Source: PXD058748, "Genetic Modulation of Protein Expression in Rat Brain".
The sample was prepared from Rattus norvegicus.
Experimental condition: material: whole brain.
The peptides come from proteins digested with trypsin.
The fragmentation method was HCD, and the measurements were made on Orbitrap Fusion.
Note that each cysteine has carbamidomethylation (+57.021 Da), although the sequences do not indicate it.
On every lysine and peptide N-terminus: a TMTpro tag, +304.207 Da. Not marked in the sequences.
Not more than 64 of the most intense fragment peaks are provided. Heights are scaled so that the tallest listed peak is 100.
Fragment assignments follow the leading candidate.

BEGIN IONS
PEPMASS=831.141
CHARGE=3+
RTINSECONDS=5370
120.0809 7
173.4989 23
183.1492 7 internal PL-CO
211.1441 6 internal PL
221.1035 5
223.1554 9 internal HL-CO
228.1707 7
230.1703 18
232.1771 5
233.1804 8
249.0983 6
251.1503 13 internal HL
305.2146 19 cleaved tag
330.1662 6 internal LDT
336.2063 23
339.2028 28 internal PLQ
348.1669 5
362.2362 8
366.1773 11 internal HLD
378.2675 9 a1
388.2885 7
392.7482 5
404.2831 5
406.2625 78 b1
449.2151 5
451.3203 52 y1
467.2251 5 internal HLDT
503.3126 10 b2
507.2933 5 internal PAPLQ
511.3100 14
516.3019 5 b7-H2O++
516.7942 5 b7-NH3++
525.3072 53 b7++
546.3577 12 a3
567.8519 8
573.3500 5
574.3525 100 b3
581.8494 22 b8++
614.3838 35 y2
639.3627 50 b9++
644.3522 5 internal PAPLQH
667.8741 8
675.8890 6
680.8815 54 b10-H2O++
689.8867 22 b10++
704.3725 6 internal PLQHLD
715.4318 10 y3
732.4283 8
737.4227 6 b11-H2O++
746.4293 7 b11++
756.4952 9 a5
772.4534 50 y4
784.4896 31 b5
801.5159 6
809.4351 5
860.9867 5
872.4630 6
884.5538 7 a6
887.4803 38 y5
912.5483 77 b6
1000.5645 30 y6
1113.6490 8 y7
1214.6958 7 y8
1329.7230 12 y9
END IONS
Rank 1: TPAPLQHLDTLLDGTYK
Confidence in the match: very strong
Runners-up: none
Chemical formula: C101[13C]14H185N23[15N]4O33
Bond coverage: 15 of 16
From protein: Bardet-Biedl syndrome 9 (Bbs9, A0A1B0GWY0)
Residues: 720-736
Species: Rattus norvegicus
Neutral mass: 2490.401 Da